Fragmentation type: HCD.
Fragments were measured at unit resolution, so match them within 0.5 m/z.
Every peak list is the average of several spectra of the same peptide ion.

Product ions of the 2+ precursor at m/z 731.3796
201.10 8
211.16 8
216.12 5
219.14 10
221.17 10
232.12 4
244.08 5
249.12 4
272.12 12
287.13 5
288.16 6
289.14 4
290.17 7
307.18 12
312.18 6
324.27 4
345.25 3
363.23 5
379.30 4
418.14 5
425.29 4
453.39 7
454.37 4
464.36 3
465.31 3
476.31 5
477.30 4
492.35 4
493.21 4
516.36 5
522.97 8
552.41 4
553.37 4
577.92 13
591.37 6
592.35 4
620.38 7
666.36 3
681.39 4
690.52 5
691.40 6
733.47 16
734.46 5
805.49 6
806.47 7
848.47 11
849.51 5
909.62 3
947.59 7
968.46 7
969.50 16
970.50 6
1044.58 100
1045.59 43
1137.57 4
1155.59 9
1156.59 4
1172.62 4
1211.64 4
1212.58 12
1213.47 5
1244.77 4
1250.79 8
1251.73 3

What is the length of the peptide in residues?
It contains 13 residues.

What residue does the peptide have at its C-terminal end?
R, that is, arginine.

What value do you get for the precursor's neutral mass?
1460.745 Da, which is the difference m/z − 1.00728 multiplied by 2.

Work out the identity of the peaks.
y9	1044.58
y9+i	1045.59
y6	733.47
y10-H2O²⁺	577.92
b3-H2O	272.12
b11-H2O	1212.58
y7	848.47
b2	219.14
y10-NH3	1155.59
b2-H2O	201.10
y9²⁺	522.97
y5	620.38
b3	290.17
y8	947.59
b9	970.50
b11-H2O+i	1213.47
y6+i	734.46
b4	418.14
y7+i	849.51
y4	492.35
y10	1172.62
y10-NH3+i	1156.59
y2	232.12
y3	379.30

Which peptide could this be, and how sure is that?
1. MSAQPVDIQIFGR: near certain

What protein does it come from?
Cell division protein ZapA (zapA, P0ADS2), residues 1 to 13.